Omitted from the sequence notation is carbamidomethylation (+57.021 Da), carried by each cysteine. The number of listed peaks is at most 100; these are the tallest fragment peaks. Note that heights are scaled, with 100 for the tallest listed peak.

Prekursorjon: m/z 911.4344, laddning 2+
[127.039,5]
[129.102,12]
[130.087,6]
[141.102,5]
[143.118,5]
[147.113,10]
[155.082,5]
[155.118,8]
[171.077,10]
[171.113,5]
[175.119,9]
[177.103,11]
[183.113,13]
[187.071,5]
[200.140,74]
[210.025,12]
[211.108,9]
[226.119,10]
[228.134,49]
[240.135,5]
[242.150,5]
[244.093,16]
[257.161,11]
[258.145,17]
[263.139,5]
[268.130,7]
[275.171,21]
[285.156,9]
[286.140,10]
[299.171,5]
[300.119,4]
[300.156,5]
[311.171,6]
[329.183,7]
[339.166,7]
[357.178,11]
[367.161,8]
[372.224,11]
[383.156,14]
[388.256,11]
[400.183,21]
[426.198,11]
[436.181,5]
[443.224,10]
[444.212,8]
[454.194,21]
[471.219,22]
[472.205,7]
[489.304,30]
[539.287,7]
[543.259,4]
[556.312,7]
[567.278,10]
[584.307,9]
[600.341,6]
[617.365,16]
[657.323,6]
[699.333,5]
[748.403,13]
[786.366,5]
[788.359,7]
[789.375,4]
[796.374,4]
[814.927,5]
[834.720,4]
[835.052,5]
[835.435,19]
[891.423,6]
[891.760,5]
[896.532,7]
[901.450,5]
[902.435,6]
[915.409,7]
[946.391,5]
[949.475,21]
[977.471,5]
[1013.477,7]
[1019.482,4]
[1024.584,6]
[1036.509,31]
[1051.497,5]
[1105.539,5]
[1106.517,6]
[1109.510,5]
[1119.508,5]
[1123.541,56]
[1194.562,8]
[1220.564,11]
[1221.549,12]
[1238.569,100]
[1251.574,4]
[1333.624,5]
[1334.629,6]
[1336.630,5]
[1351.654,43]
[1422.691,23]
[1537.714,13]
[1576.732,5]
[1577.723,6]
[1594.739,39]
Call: NLGDALDSSNSMQTIQK
Match confidence: 99%
Elemental formula: C73H124N22O30S
Precursor error: -1.8 ppm
Intensity explained: 74%
Cleavages seen: 15 of 16
Taxon: Homo sapiens
Precursor neutral mass: 1820.854 Da
Annotation: 147.11 y1; 275.17 y2; 388.26 y3; 489.30 y4; 617.37 y5; 748.40 y6; 835.44 y7; 949.48 y8; 1036.51 y9; 1123.54 y10; 1238.57 y11; 1351.65 y12; 1422.69 y13; 1537.71 y14; 1594.74 y15; 228.13 b2; 285.16 b3; 400.18 b4; 471.22 b5; 584.31 b6; 699.33 b7; 786.37 b8; 129.10 y1-18; 130.09 y1-17; 258.15 y2-17; 600.34 y5-17; 1019.48 y9-17; 1105.54 y10-18; 1106.52 y10-17; 1220.56 y11-18; 1221.55 y11-17; 1334.63 y12-17; 1576.73 y15-18; 1577.72 y15-17; 211.11 b2-17; 268.13 b3-17; 383.16 b4-17; 454.19 b5-17; 567.28 b6-17; 200.14 a2; 257.16 a3; 443.22 a5; 556.31 a6; 902.44 prec-18(2+); 143.12 int LG-28; 171.11 int LG; 187.07 int DA; 242.15 int IQ; 244.09 int GDA; 286.14 int LGD; 300.16 int DAL; 357.18 int LGDA

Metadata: In terms of species, the sample is from Homo sapiens. Recorded for this sample: material: lung tissue; clinical group: lung adenocarcinoma tumor; method: nanoLC-MS/MS, Q Exactive Plus, data-dependent, label-free. MS/MS fragmentation: HCD.